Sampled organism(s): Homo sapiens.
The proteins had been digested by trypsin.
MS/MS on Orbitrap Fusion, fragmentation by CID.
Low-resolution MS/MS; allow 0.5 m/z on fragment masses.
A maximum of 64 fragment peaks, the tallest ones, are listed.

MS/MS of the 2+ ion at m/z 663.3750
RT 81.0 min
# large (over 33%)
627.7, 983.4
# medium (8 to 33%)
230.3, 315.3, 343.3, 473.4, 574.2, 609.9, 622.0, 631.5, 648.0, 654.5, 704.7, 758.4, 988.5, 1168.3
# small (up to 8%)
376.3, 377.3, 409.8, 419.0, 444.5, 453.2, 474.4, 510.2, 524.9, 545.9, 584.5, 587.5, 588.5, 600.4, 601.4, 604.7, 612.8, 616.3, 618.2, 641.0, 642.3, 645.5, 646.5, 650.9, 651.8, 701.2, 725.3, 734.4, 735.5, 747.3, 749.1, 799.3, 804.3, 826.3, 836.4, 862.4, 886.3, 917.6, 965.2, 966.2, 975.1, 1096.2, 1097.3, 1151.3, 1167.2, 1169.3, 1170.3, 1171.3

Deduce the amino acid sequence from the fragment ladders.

The precursor at m/z 663.3750, charge 2+, has a neutral mass of 1324.735 Da.

Reading from the C-terminal end, the y series starts at water plus a proton (19.018):
y ion 799.3: +780.3 = an unresolved gap
y ion 886.3: +87.0 = S
y ion 983.4: +97.1 = P
Remainder from the last y ion to MH+: 342.3 = L/I with the terminal +229.16

We read the b series from the N-terminus, starting from a proton (1.007):
b1 343.3: +342.3 = L/I with the terminal +229.16
b ion 747.3: +404.0 = an unresolved gap
b ion 804.3: +57.0 = G
b ion 917.6: +113.3 = L/I
b ion 988.5: +70.9 = A
Mass difference, last b ion to MH+ minus H2O: 319.2 = a gap that fits R + Y (order open)

From b 747.3, y 799.3 and the neutral mass: 219.8 = a gap that fits G + Y (order open)

That gives [TMT6plex]-LPS[219.8]GLA[319.2]; these steps do not settle the rest. Leu and Ile weigh the same, so both are written L.

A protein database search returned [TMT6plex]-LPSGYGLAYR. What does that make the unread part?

The gap of 219.8 is GY, calculated 220.085.
The gap of 319.2 is YR, calculated 319.164.
Whole peptide: calculated 1324.734 Da, measured 1324.735.

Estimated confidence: very high, 99%
Identified fragments:
- y9, 983.4
- b1, 343.3
- a1, 315.3
- b8, 988.5
- precursor-H2O++, 654.5
- b7, 917.6
- b6, 804.3
- y7, 799.3
- b5, 747.3
- y8, 886.3